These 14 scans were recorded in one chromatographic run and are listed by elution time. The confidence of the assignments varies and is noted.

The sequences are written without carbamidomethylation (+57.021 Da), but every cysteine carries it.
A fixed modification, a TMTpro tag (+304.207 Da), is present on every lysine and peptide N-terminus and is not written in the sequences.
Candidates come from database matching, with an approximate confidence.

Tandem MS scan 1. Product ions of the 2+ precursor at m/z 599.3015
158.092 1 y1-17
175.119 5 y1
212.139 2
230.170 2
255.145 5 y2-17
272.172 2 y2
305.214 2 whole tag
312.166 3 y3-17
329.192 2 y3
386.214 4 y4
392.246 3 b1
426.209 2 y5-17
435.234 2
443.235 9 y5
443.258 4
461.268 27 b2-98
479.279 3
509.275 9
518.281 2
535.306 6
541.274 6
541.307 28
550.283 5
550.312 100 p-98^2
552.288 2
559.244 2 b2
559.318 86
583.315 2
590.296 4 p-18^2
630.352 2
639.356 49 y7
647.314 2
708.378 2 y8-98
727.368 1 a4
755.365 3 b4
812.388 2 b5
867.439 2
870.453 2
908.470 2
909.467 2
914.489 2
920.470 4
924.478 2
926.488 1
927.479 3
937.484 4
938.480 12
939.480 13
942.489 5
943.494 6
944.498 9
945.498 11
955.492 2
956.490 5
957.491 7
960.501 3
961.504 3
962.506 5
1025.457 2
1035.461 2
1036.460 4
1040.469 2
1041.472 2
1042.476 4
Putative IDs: {"SS[+79.9663]PVGGGPR": "confident"}
Modified residues: phosphorylation on S2 | Backbone bonds with an ion: 7 of 8 | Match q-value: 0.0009 | Organism: Homo sapiens | Observed mass: 1196.588 Da

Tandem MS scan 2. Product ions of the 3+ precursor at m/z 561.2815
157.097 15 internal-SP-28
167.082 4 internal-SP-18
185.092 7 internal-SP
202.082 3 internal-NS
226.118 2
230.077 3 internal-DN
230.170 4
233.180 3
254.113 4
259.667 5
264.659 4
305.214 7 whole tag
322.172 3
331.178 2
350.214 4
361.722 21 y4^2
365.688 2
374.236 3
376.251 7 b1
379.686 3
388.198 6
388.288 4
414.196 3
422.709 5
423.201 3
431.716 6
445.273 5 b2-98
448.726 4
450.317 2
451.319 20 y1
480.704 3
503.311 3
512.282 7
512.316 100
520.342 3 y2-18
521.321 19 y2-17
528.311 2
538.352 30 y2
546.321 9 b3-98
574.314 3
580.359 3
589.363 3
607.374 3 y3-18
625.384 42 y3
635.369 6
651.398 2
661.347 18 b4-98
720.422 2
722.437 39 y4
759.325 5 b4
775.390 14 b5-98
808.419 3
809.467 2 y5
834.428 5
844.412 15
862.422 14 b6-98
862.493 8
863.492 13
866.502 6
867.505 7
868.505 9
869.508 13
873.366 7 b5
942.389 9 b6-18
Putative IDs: {"AS[+79.9663]TDNSPSSK": "likely", "AST[+79.9663]DNSPSSK": "unlikely"}
Organism: Homo sapiens | Observed mass: 1680.823 Da

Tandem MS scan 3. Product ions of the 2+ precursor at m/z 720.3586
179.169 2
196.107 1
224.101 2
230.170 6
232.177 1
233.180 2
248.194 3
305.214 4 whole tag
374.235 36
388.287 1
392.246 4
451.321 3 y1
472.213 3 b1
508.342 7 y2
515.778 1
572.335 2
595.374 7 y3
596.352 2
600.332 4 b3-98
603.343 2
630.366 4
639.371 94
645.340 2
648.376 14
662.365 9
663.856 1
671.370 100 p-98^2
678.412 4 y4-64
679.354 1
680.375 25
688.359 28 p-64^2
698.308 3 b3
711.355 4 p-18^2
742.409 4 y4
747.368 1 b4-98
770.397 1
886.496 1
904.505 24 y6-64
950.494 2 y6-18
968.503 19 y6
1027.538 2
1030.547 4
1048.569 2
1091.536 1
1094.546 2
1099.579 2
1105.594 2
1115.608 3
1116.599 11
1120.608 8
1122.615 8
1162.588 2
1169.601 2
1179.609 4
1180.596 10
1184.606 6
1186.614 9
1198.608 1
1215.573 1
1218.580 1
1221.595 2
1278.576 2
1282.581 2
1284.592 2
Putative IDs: {"S[+79.9663]PEM[+15.9949]SGK": "confident"}
Modified residues: phosphorylation on S1 and oxidation on M4 | Backbone bonds with an ion: 5 of 6 | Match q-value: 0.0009 | Organism: Homo sapiens | Observed mass: 1438.703 Da

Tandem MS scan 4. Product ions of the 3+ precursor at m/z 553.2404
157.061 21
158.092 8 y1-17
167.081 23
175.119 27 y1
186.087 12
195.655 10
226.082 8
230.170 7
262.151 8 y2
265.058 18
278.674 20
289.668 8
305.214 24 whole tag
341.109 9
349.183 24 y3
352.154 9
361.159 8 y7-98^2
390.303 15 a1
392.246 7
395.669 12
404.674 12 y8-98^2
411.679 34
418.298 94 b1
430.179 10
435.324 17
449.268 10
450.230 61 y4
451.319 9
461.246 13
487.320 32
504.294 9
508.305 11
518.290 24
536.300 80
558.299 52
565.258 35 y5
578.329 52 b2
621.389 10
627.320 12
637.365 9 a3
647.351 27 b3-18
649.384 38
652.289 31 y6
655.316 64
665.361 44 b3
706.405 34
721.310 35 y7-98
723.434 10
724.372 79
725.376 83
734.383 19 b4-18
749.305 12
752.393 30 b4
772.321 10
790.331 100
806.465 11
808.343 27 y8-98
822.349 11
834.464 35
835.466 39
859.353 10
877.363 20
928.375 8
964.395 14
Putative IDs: {"LCSSSS[+79.9663]SDTSSR": "probable", "LCSSSSS[+79.9663]DTSSR": "unlikely"}
Modified residues: phosphorylation on S6 | Backbone bonds with an ion: 10 of 11 | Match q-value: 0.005 | Organism: Homo sapiens | Observed mass: 1656.699 Da

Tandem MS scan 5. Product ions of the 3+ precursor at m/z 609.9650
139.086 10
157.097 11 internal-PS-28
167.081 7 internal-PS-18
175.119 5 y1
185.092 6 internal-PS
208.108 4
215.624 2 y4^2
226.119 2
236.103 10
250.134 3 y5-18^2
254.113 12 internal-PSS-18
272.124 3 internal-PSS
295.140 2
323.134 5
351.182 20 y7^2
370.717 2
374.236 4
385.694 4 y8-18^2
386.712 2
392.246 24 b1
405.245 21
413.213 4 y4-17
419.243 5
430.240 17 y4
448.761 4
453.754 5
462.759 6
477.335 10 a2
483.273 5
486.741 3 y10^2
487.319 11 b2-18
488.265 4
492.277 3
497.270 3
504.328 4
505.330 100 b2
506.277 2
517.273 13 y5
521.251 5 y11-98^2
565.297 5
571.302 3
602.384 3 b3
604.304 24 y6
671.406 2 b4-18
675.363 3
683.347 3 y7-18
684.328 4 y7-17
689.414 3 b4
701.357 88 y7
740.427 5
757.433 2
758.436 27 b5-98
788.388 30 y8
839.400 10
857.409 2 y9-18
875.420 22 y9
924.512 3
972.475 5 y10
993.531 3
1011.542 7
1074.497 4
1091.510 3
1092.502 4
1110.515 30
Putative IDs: {"SLPSS[+79.9663]PSSPSSPASR": "confident"}
Modified residues: phosphorylation on S5 | Backbone bonds with an ion: 12 of 14 | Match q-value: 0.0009 | Organism: Homo sapiens | Observed mass: 1826.873 Da

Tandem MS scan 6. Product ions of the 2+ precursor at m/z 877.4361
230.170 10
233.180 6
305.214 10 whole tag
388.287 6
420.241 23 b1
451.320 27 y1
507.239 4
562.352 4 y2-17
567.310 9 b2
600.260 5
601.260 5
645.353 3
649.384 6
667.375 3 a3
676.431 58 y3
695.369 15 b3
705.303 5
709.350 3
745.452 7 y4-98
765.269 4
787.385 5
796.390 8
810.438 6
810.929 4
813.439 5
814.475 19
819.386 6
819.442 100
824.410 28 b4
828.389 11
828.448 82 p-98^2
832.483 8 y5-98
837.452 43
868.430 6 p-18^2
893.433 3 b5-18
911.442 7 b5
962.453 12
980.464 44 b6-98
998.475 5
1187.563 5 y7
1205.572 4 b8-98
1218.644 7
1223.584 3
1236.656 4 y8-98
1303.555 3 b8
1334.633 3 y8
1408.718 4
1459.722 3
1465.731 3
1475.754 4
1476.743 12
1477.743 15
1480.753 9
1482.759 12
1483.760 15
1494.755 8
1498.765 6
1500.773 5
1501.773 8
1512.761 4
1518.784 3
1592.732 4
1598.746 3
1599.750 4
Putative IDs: {"DFQESS[+79.9663]PQK": "confident"}
Modified residues: phosphorylation on S6 | Backbone bonds with an ion: 7 of 8 | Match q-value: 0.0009 | Organism: Homo sapiens | Observed mass: 1752.858 Da

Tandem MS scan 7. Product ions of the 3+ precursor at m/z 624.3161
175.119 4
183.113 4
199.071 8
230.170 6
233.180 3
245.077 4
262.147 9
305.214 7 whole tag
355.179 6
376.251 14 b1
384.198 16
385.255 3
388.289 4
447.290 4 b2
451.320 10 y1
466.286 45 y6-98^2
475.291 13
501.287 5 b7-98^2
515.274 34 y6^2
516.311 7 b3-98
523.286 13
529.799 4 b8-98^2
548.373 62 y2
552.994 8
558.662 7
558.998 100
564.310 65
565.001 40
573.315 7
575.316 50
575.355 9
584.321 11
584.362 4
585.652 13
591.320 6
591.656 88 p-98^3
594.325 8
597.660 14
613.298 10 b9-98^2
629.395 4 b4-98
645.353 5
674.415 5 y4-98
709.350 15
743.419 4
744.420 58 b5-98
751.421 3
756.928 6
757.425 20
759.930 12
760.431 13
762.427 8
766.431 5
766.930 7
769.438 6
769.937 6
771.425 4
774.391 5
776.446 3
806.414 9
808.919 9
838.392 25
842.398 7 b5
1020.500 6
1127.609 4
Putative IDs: {"AAS[+79.9663]LDTRGS[+79.9663]PK": "confident"}
Modified residues: phosphorylation on S3 and phosphorylation on S9 | Backbone bonds with an ion: 5 of 10 | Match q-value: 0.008 | Organism: Homo sapiens | Observed mass: 1869.926 Da

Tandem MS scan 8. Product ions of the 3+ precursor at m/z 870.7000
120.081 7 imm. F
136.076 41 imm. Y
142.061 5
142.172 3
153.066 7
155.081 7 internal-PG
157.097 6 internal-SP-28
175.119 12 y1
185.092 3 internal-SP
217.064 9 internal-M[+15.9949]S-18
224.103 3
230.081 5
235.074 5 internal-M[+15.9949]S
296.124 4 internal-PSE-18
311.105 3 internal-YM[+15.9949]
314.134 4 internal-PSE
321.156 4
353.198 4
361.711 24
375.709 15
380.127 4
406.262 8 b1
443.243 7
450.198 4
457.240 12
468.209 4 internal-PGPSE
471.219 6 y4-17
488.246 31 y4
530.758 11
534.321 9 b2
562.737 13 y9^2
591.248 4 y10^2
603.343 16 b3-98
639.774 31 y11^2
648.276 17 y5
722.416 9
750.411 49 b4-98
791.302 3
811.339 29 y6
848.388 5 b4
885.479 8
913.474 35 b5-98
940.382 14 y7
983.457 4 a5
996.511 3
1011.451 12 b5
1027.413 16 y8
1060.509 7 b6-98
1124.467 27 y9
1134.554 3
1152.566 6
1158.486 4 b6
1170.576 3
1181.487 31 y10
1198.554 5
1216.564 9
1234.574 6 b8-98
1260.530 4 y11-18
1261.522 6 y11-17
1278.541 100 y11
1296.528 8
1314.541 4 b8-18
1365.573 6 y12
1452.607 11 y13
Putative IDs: {"TQS[+79.9663]FYM[+15.9949]SSPGPSEYCPSER": "confident"}
Modified residues: phosphorylation on S3 and oxidation on M6 | Backbone bonds with an ion: 15 of 18 | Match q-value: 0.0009 | Organism: Homo sapiens | Observed mass: 2609.078 Da

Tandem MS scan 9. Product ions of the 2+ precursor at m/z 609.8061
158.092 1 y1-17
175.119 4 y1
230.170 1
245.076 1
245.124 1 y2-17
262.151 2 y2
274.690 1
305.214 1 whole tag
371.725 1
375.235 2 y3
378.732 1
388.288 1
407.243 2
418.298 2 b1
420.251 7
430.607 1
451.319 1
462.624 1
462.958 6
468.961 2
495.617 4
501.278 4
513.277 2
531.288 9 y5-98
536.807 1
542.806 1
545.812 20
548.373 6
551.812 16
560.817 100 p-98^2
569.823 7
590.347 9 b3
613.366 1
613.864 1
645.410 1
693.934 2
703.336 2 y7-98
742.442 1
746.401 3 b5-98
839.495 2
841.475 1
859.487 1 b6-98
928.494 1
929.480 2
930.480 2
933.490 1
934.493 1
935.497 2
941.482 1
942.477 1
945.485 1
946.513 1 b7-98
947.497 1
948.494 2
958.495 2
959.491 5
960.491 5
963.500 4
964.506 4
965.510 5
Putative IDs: {"LGDSS[+79.9663]LSR": "possible", "LGDS[+79.9663]SLSR": "possible"}
Organism: Homo sapiens | Observed mass: 1217.598 Da

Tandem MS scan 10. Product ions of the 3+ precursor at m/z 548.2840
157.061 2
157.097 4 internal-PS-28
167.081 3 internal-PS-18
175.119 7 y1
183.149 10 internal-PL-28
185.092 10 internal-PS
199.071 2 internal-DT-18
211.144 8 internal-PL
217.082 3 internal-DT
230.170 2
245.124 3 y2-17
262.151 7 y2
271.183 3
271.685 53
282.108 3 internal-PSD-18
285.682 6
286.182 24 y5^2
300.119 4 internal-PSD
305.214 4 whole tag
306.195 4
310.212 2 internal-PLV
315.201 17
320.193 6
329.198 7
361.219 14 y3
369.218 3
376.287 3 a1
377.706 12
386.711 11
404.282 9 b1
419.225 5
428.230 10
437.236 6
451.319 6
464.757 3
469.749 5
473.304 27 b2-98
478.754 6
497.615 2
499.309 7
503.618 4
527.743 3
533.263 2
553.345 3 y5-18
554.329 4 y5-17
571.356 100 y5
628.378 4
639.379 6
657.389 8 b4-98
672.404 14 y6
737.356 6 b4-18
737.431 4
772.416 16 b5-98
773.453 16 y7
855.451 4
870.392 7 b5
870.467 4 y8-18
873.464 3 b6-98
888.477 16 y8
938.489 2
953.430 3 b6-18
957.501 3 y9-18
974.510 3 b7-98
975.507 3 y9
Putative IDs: {"VS[+79.9663]PSDTTPLVSR": "confident"}
Modified residues: phosphorylation on S2 | Backbone bonds with an ion: 9 of 11 | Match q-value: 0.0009 | Organism: Homo sapiens | Observed mass: 1641.830 Da

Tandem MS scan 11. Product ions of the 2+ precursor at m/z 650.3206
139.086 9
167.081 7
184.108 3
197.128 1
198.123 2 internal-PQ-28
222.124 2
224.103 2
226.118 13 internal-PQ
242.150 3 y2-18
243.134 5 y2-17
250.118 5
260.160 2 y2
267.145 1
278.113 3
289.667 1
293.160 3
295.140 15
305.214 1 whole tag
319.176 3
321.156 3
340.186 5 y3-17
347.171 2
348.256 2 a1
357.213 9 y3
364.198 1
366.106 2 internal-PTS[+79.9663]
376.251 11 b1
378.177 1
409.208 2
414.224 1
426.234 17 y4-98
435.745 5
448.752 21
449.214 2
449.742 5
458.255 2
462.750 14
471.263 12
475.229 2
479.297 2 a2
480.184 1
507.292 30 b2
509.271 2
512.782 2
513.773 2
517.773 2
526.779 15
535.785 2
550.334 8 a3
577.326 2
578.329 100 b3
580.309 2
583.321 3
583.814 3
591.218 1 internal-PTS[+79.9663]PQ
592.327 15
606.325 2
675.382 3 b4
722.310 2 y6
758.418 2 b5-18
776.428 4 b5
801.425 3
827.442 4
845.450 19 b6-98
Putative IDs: {"AMAPTS[+79.9663]PQI": "confident"}
Modified residues: phosphorylation on S6 | Backbone bonds with an ion: 7 of 8 | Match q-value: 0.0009 | Organism: Homo sapiens | Observed mass: 1298.627 Da

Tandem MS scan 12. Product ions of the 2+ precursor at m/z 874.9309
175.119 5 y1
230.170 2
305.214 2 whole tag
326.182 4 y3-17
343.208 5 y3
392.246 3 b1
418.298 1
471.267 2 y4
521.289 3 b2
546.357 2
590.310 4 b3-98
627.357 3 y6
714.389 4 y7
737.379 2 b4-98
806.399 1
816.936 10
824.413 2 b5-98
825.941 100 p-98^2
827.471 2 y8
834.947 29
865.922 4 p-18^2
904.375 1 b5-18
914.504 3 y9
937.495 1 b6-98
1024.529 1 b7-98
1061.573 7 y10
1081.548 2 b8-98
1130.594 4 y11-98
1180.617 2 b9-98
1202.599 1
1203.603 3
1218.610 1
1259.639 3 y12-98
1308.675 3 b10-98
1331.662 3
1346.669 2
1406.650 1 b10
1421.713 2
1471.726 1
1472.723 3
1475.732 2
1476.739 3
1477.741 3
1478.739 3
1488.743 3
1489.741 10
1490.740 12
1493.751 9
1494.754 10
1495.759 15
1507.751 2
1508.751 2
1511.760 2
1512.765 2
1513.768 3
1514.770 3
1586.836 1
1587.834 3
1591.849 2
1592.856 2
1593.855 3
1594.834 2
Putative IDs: {"SES[+79.9663]FSISGVQPAR": "confident"}
Modified residues: phosphorylation on S3 | Backbone bonds with an ion: 10 of 12 | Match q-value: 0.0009 | Organism: Homo sapiens | Observed mass: 1747.847 Da

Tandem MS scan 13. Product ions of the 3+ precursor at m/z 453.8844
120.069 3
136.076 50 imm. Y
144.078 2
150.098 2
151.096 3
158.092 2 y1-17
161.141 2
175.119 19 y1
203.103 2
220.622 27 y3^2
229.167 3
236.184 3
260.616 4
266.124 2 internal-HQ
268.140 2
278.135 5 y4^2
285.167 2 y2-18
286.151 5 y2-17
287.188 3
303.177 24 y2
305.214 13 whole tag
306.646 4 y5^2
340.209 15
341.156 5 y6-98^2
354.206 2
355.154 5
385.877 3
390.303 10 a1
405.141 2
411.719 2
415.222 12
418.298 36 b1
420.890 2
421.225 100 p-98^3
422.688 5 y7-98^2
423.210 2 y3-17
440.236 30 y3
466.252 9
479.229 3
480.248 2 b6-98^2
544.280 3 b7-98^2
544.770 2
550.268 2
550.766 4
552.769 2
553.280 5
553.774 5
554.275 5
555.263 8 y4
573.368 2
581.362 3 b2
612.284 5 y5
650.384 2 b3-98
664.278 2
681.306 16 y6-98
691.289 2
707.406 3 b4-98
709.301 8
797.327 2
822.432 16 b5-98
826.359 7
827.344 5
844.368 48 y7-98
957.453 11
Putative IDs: {"LYS[+79.9663]GDHQR": "confident"}
Modified residues: phosphorylation on S3 | Backbone bonds with an ion: 7 of 7 | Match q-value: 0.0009 | Organism: Homo sapiens | Observed mass: 1358.631 Da

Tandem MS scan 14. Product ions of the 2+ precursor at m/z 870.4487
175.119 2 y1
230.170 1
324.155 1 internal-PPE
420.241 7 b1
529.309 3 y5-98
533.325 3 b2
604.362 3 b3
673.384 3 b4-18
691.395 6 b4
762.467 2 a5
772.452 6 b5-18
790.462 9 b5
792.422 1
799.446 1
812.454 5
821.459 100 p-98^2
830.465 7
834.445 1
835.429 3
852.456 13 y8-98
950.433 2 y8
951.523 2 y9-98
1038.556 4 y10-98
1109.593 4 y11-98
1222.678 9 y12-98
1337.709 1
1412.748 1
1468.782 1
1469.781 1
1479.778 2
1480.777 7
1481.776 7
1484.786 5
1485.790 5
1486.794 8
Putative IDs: {"DLASVPPELTAS[+79.9663]R": "possible", "DLASVPPELT[+79.9663]ASR": "possible"}
Organism: Homo sapiens | Observed mass: 1738.883 Da

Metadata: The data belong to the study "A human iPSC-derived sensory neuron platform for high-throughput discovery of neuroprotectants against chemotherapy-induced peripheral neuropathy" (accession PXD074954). In terms of species, the sample is from Homo sapiens. Conditions of this sample: run type: fraction series; extract: Fe-NTA phosphopeptide enrichment; fraction: 2. The proteins had been digested by trypsin. MS instrument: Orbitrap Ascend | fragmentation: HCD.